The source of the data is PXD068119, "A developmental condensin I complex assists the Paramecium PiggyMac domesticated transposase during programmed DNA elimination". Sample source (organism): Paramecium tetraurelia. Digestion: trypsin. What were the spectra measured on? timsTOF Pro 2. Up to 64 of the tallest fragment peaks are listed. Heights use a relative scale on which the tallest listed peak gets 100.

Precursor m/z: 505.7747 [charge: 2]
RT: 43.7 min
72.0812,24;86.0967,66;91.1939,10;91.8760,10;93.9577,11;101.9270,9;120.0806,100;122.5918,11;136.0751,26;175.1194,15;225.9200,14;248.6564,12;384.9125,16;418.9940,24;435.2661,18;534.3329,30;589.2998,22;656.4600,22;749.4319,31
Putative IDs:
#1 FNSQVFIR 0.95
Modifications: none
Monoisotopic mass: 1009.5345 Da
Taxon: Paramecium tetraurelia
Precursor neutral mass: 1009.535 Da
Ion assignments: imm V = 72.0812, imm L/I = 86.0967, imm F = 120.0806, y1 = 175.1194, y3 = 435.2661, y4 = 534.3329, y6 = 749.4319